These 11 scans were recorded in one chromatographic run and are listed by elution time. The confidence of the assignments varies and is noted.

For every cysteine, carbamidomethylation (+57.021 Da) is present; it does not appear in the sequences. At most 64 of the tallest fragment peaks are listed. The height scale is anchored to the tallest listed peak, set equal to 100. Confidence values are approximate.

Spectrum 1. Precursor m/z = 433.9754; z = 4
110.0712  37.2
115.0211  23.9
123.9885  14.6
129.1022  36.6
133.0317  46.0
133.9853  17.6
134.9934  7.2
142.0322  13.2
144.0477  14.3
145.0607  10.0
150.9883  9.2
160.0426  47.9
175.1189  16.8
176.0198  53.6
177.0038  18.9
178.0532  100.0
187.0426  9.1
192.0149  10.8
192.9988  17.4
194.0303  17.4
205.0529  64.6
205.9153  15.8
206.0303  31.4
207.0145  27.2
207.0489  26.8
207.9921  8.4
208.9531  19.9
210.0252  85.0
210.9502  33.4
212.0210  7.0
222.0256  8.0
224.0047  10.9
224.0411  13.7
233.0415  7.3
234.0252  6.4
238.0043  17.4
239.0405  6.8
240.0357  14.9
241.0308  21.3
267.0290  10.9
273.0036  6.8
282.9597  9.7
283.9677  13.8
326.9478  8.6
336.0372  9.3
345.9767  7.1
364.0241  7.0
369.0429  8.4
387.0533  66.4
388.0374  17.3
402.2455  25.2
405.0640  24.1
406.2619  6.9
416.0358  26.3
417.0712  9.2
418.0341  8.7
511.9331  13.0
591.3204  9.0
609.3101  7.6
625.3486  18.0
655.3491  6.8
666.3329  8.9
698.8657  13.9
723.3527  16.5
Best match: AQHSQHRTPCKGGIR
Probability correct: 90%
Mods: only the fixed ones | Backbone bonds with an ion: 6 of 14 | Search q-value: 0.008 | From protein: Glutamate dehydrogenase 1, mitochondrial (Glud1, P26443)
Fragment ions:
- 110.07: imm. H
- 402.25: y4
- 175.12: y1
- 698.87: y12 2+
- 511.93: y13 3+
- 591.32: y10 2+
- 655.35: y11 2+

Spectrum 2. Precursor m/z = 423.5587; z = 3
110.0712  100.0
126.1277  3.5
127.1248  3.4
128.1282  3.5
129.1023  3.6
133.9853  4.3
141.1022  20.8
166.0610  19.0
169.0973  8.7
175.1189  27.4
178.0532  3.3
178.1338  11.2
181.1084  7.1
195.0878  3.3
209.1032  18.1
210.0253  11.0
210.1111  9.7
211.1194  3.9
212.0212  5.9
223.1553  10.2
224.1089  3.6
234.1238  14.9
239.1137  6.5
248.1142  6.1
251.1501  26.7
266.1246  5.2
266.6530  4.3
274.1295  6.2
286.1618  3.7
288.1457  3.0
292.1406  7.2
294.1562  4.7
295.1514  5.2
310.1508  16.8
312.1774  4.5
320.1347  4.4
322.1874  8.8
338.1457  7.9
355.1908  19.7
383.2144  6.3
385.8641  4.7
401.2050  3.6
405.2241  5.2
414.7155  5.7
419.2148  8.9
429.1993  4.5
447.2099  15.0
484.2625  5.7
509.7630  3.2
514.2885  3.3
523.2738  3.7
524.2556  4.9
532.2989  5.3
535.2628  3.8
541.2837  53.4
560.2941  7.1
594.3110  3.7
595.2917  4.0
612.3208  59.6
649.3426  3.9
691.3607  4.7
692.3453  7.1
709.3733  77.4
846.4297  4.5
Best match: LHATHPAGTAHR
Probability correct: 99%
Mods: none | Backbone bonds with an ion: 11 of 11 | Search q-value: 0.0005 | From protein: Transmembrane protein 132A (Tmem132a, Q922P8)
Fragment ions:
- 110.07: imm. H
- 709.37: y7
- 612.32: y6
- 541.28: y5
- 175.12: y1
- 251.15: b2
- 141.10: int(PA-CO)
- 355.19: y7 2+
- 209.10: int(HA)
- 310.15: int(HAT)
- 447.21: int(HATH)
- 234.12: y4-NH3 2+
- 223.16: a2
- 322.19: b3
- 169.10: int(PA)
- 292.14: int(HAT-H2O)
- 692.35: y7-NH3
- 181.11: int(HA-CO)
- 560.29: b5
- 239.11: int(TH)
- 383.21: y3
- 414.72: y8-H2O 2+
- 484.26: y4
- 532.30: a5
- 295.15: y2-NH3
- 405.22: b4-H2O
- 524.26: y5-NH3
- 385.86: y11 3+
- 691.36: y7-H2O
- 846.43: y8
- 312.18: y2
- 595.29: y6-NH3
- 211.12: int(TH-CO)
- 535.26: int(PAGTAH)
- 523.27: y5-H2O
- 594.31: y6-H2O
- 509.76: y10 2+

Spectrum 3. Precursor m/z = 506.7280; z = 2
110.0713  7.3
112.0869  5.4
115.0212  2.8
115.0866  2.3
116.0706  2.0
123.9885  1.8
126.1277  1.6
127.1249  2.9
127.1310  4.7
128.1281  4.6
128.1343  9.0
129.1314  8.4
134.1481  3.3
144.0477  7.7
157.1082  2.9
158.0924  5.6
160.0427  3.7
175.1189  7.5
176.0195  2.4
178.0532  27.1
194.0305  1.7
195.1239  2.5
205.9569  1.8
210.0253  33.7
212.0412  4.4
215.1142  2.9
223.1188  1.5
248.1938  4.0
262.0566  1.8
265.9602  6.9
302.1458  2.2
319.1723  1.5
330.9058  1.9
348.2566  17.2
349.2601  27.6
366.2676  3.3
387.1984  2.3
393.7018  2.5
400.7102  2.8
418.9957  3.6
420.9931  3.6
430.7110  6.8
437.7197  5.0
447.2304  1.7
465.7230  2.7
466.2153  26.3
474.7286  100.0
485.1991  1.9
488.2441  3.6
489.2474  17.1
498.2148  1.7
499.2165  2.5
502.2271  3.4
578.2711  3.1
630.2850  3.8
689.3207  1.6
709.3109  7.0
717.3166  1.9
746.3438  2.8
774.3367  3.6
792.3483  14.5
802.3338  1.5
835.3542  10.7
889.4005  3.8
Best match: RM[Oxidation]MMQSGR
Probability correct: 80%
Next best: RMM[Oxidation]MQSGR, probability 5%
Too few site-determining ions to place the modification firmly.
Fragment ions (top candidate):
- 474.73: prec-CH4SO 2+
- 792.35: y7-CH4SO
- 175.12: y1
- 709.31: y6
- 158.09: y1-NH3
- 112.09: imm. R-NH3
- 630.29: b5-CH4SO
- 774.34: b7-CH4SO
- 502.23: b4-CH4SO
- 578.27: y5
- 215.11: y2-NH3
- 157.11: y1-H2O
- 302.15: y3-NH3
- 717.32: b6-CH4SO
- 498.21: prec-NH3 2+
- 447.23: y4
- 319.17: y3

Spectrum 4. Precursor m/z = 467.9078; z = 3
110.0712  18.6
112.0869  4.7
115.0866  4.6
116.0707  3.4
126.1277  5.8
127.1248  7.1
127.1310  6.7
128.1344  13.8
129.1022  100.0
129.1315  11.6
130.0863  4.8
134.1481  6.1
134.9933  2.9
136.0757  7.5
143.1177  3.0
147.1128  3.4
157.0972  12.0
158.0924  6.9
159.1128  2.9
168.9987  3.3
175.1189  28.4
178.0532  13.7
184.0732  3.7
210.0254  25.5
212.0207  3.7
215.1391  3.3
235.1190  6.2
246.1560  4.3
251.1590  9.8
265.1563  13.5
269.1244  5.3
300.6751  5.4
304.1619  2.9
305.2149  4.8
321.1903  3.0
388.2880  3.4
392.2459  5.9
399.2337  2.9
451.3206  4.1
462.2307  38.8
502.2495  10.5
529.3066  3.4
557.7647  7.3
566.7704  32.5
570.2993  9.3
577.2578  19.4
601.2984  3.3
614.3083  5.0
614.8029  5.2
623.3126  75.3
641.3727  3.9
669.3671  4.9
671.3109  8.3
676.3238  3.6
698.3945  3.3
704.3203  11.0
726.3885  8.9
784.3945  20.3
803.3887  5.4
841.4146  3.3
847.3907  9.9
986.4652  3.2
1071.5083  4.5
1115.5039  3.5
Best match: GVIERGNVDGTER
Probability correct: 99%
Mods: none | Backbone bonds with an ion: 9 of 12 | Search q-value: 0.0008 | From protein: Low-density lipoprotein receptor-related protein 2 (Lrp2, A2ARV4)
Fragment ions:
- 129.10: a2
- 623.31: y11 2+
- 462.23: y4
- 566.77: y10 2+
- 175.12: y1
- 577.26: y5
- 157.10: b2
- 502.25: y9 2+
- 847.39: y8
- 726.39: b7
- 557.76: y10-H2O 2+
- 158.09: y1-NH3
- 614.80: y11-NH3 2+
- 614.31: b12 2+
- 112.09: imm. R-NH3
- 676.32: y6
- 1115.50: y10-NH3
- 698.39: a7
- 986.47: y9-NH3
- 304.16: y2
- 399.23: int(IER)

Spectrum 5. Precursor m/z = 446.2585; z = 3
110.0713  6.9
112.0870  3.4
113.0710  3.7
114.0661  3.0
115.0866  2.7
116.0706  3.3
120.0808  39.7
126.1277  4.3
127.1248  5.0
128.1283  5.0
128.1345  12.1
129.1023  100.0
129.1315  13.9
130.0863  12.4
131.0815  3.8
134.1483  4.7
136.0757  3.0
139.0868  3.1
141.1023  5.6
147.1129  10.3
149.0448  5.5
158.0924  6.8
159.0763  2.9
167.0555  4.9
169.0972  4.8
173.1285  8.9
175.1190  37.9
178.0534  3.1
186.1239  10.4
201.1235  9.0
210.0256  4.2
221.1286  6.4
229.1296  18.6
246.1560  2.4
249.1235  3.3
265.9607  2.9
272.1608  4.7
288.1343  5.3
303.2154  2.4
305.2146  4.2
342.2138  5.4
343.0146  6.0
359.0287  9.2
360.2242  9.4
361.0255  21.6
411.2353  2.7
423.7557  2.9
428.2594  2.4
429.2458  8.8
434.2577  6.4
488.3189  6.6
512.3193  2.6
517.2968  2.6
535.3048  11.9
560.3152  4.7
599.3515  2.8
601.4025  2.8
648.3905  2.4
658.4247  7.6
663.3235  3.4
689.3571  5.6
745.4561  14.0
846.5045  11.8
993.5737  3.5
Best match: GKGTFTSGLKGGVK
Probability correct: 99%
Mods: none | Backbone bonds with an ion: 9 of 13 | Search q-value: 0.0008 | From protein: Succinate--CoA ligase [ADP-forming] subunit beta, mitochondrial (Sucla2, Q9Z2I9)
Fragment ions:
- 129.10: y1-H2O
- 120.08: imm. F
- 745.46: y8
- 130.09: y1-NH3
- 846.50: y9
- 186.12: b2
- 147.11: y1
- 360.22: y4
- 658.42: y7
- 488.32: y5
- 342.21: y4-H2O
- 169.10: b2-NH3
- 113.07: b3-H2O 2+
- 993.57: y10
- 423.76: y9 2+
- 601.40: y6

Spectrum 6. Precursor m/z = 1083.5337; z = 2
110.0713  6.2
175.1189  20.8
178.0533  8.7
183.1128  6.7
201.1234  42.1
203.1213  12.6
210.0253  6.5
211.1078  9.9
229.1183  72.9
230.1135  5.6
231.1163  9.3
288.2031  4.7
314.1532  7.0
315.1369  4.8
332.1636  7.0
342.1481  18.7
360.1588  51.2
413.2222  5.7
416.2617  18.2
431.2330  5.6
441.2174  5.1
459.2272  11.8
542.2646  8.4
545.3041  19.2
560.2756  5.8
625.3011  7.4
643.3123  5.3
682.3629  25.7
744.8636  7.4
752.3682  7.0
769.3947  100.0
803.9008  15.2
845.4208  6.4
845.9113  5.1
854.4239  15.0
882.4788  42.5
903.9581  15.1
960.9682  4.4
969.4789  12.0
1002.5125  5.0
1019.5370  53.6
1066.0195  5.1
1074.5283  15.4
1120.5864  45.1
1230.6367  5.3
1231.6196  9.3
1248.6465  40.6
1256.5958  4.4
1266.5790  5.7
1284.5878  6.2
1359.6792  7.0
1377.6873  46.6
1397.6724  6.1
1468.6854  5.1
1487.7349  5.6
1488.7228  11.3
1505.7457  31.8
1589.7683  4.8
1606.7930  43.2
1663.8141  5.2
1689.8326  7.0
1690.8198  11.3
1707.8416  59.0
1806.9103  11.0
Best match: EVMVTTQEQTHISHEQIR
Probability correct: 99%
Mods: none | Backbone bonds with an ion: 16 of 17 | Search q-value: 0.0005 | From protein: Titin (Ttn, A2ASS6)
Fragment ions:
- 769.39: y6
- 229.12: b2
- 1707.84: y14
- 1019.54: y8
- 360.16: b3
- 1377.69: y11
- 1120.59: y9
- 1606.79: y13
- 882.48: y7
- 201.12: a2
- 1248.65: y10
- 1505.75: y12
- 682.36: y5
- 175.12: y1
- 545.30: y4
- 342.15: b3-H2O
- 416.26: y3
- 1074.53: prec-H2O 2+
- 803.90: y13 2+
- 903.96: y15 2+
- 854.42: y14 2+
- 203.12: int(VM-CO)
- 969.48: y16 2+
- 459.23: b4
- 1488.72: y12-NH3
- 1690.82: y14-NH3
- 1806.91: y15
- 211.11: b2-H2O
- 1231.62: y10-NH3
- 231.12: int(VM)
- 542.26: b5-H2O
- 744.86: y12-NH3 2+
- 1689.83: y14-H2O
- 1359.68: y11-H2O
- 332.16: a3
- 752.37: y6-NH3
- 845.42: y14-H2O 2+
- 110.07: imm. H
- 1284.59: b11
- 1397.67: b12
- 560.28: b5
- 1266.58: b11-H2O
- 1487.73: y12-H2O
- 431.23: a4
- 230.11: int(TQ)
- 643.31: b6-H2O
- 1230.64: y10-H2O
- 845.91: y14-NH3 2+
- 441.22: b4-H2O
- 1002.51: y8-NH3
- 1589.77: y13-NH3
- 288.20: y2
- 960.97: y16-NH3 2+
- 1256.60: a11

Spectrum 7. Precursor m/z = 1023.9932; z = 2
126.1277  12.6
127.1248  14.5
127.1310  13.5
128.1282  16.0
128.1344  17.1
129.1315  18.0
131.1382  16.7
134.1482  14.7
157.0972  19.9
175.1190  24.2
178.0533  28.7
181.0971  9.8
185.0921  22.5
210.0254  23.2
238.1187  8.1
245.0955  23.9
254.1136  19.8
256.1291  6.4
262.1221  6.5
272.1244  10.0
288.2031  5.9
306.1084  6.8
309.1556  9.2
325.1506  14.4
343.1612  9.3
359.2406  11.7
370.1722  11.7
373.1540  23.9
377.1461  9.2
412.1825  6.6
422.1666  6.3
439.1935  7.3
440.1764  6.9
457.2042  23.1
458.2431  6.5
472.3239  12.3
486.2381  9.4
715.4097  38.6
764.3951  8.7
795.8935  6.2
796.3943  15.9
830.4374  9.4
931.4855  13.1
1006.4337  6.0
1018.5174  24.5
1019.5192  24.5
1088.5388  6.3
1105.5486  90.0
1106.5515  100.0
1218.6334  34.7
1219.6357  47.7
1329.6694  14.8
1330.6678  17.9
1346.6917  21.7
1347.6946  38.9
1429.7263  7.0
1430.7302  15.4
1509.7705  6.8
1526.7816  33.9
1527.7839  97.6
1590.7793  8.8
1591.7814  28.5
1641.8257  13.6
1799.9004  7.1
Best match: SPSANPM[Oxidation]QISSTDNELAIR
Probability correct: 99%
Mods: oxidation on M7 | Backbone bonds with an ion: 15 of 18 | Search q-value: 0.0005 | From protein: Cubilin (Cubn, Q9JLB4)
Fragment ions:
- 1106.55: y10 isotope
- 1105.55: y10
- 1219.64: y11 isotope
- 715.41: y6
- 1218.63: y11
- 1526.78: y14-CH4SO
- 1019.52: y9 isotope
- 1018.52: y9
- 175.12: y1
- 373.15: int(PM[Oxidation]Q)
- 457.20: b5
- 185.09: b2
- 1346.69: y12
- 157.10: a2
- 254.11: b3-H2O
- 1330.67: y12-NH3 isotope
- 1329.67: y12-NH3
- 325.15: b4-H2O
- 931.49: y8
- 472.32: y4
- 370.17: int(PSAN)
- 359.24: y3
- 272.12: b3
- 830.44: y7
- 486.24: int(PM[Oxidation]QI)
- 343.16: b4
- 1590.78: y14
- 238.12: int(PSA-H2O)
- 439.19: b5-H2O
- 1429.73: y13-CH4SO
- 440.18: b5-NH3
- 256.13: int(PSA)
- 795.89: y14 2+
- 288.20: y2

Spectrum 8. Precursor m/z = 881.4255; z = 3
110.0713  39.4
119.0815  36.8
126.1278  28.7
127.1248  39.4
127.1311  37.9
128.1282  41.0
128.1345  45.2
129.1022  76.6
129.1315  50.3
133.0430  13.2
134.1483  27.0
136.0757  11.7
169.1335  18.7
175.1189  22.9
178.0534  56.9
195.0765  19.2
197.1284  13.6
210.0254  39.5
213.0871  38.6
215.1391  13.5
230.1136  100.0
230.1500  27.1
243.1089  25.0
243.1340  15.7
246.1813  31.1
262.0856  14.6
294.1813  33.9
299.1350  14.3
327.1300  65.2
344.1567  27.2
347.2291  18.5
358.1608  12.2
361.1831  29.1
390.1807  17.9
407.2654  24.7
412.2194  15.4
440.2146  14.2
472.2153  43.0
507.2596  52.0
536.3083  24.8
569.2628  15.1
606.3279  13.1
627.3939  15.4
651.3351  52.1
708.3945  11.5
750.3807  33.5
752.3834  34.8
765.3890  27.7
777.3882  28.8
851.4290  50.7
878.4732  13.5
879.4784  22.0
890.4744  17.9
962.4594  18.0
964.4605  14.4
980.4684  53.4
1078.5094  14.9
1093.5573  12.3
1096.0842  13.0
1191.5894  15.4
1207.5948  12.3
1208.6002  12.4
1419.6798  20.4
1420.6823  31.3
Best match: TQNQPPVLEDTPDNIETGSVCTKV
Probability correct: 99%
Mods: only the fixed ones | Backbone bonds with an ion: 16 of 23 | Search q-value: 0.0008 | From protein: Solute carrier family 23 member 1 (Slc23a1, Q9Z2J0)
Fragment ions:
- 230.11: b2
- 327.13: b3-NH3
- 980.47: y9
- 651.34: int(PPVLED)
- 507.26: y4
- 851.43: y8
- 472.22: b4
- 213.09: b2-NH3
- 294.18: int(PPV)
- 750.38: y7
- 1420.68: y13 isotope
- 246.18: y2
- 765.39: b7
- 344.16: b3
- 536.31: int(PPVLE)
- 407.27: int(PPVL)
- 1419.68: y13
- 347.23: y3
- 962.46: y9-H2O
- 390.18: int(CTK)
- 569.26: b5
- 440.21: int(PDNI)
- 878.47: b8
- 133.04: imm. C(cam)
- 606.33: y5
- 1208.60: y11 isotope
- 1207.59: y11
- 1093.56: y10
- 358.16: int(LED)

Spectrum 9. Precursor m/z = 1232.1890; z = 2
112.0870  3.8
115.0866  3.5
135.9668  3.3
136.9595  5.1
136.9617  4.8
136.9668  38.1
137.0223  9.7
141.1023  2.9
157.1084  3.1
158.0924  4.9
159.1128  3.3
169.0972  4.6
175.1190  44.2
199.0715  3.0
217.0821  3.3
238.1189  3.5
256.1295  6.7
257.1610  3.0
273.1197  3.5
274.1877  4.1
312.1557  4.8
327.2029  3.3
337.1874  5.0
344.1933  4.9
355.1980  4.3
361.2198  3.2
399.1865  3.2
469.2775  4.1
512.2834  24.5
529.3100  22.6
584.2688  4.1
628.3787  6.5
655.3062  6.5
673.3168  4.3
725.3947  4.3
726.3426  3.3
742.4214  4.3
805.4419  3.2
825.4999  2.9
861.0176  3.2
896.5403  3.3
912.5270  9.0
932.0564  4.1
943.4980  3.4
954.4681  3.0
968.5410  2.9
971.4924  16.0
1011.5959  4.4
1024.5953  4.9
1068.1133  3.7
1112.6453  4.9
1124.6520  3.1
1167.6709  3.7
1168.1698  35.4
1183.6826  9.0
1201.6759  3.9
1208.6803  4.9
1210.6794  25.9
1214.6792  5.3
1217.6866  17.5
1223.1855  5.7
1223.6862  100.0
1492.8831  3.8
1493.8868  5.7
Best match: ESLSGQAAARPLVATVGLNVPASVR
Probability correct: 99%
Mods: none | Backbone bonds with an ion: 14 of 24 | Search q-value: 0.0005 | From protein: Cytochrome b-c1 complex subunit Rieske, mitochondrial (Uqcrfs1, Q9CR68)
Fragment ions:
- 1223.69: prec-NH3 2+
- 175.12: y1
- 512.28: y5-NH3
- 529.31: y5
- 971.49: b10
- 1183.68: y12
- 912.53: y9
- 256.13: int(PAS)
- 655.31: b7-H2O
- 628.38: y6
- 1223.19: prec-H2O 2+
- 1493.89: y15 isotope
- 344.19: y3-NH3
- 158.09: y1-NH3
- 1112.65: y11
- 312.16: b3-H2O
- 169.10: int(PA)
- 1011.60: y10
- 742.42: y7
- 673.32: b7
- 355.20: int(VPAS)
- 725.39: y7-NH3
- 274.19: y2
- 584.27: b6-H2O
- 1492.88: y15
- 112.09: imm. R-NH3
- 1167.67: y24 2+
- 238.12: int(PAS-H2O)
- 273.12: int(SGQ)
- 943.50: a10
- 327.20: int(LNV)
- 217.08: b2
- 726.34: b8-H2O
- 361.22: y3
- 399.19: b4-H2O
- 157.11: y1-H2O
- 257.16: y2-NH3
- 199.07: b2-H2O
- 954.47: b10-NH3
- 141.10: int(PA-CO)

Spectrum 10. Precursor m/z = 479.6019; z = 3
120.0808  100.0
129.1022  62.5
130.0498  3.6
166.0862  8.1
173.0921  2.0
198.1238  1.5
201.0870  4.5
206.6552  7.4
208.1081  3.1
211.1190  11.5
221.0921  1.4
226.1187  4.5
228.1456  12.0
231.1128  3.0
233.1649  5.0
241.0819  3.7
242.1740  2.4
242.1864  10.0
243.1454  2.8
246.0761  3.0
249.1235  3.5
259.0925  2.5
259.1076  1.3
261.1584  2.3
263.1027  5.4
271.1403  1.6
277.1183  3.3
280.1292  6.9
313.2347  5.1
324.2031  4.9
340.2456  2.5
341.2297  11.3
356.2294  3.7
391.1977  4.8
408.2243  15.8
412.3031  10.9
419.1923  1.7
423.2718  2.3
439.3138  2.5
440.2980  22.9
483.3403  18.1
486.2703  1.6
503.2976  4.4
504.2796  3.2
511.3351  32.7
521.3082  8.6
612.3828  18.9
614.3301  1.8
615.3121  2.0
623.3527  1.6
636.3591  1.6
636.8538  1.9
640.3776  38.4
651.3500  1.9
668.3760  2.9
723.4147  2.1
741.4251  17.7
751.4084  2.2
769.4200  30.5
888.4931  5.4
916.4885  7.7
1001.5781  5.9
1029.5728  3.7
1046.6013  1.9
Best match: ARIVAEEFLKNF
Probability correct: 99%
Mods: none | Backbone bonds with an ion: 10 of 11 | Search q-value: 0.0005 | From protein: Actin-related protein 2/3 complex subunit 4 (Arpc4, P59999)
Fragment ions:
- 120.08: imm. F
- 640.38: b6
- 511.34: b5
- 769.42: b7
- 440.30: b4
- 612.38: a6
- 483.34: a5
- 741.43: a7
- 408.22: y3
- 228.15: b2
- 211.12: b2-NH3
- 341.23: b3
- 412.30: a4
- 242.19: int(LK)
- 521.31: y4
- 166.09: y1
- 916.49: b8
- 280.13: y2
- 1001.58: a9
- 263.10: y2-NH3
- 888.49: a8
- 313.23: a3
- 324.20: b3-NH3
- 391.20: y3-NH3
- 201.09: int(AE)
- 503.30: y4-H2O
- 241.08: int(EE-H2O)
- 1029.57: b9
- 356.23: int(LKN)
- 249.12: int(EF-CO)
- 277.12: int(EF)
- 504.28: y4-NH3
- 668.38: y5
- 243.15: int(KN)
- 259.09: int(EE)
- 423.27: b4-NH3
- 261.16: y4 2+
- 751.41: b7-H2O
- 173.09: int(AE-CO)
- 651.35: y5-NH3
- 623.35: b6-NH3
- 636.36: b11 2+
- 259.11: int(EF-H2O)

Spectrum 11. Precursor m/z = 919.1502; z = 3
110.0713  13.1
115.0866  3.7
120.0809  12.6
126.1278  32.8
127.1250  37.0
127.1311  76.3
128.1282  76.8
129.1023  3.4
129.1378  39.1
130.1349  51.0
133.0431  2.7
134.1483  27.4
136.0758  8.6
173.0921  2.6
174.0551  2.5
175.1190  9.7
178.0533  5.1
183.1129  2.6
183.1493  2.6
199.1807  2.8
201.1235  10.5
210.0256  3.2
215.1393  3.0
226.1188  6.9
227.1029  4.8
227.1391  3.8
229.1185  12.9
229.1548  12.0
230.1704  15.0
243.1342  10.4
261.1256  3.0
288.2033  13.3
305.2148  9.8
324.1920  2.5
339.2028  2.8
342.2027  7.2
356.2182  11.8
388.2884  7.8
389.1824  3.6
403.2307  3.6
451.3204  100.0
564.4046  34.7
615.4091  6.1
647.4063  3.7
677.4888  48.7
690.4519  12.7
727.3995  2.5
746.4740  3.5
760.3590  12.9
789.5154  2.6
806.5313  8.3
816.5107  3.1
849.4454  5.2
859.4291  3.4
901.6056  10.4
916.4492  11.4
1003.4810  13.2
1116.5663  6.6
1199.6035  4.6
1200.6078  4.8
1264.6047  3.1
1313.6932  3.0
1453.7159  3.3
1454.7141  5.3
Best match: EVILSGGAINSPQLLM[Oxidation]LSGVGNADDLR
Probability correct: 90%
Mods: oxidation on M16 | Backbone bonds with an ion: 12 of 26 | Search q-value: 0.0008 | From protein: Choline dehydrogenase, mitochondrial (Chdh, Q8BJ64)
Fragment ions:
- 288.20: y2
- 1003.48: y10
- 760.36: y7
- 229.12: b2
- 916.45: y9
- 201.12: a2
- 175.12: y1
- 342.20: b3
- 1116.57: y11
- 1200.61: y12-CH4SO isotope
- 1199.60: y12-CH4SO
- 403.23: y3
- 859.43: y8
- 1313.69: y26 2+
- 727.40: b8
- 324.19: b3-H2O

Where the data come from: The study covers Acyrthosiphon pisum and Mus musculus. Sample conditions: material: tissue membrane protein fraction (pooled TMT mix of six tissues); tmt channels: kidney, heart, brain, liver, brown adipose tissue, white adipose tissue (2 replicates each), tissue mixture; extract: SDC-ACE enriched de-palmitoylated peptides; method: TMTpro labelling, high pH RP fractionation, Orbitrap Exploris 480, HCD; fraction: high pH fraction 03. enzyme=trypsin. These are HCD spectra.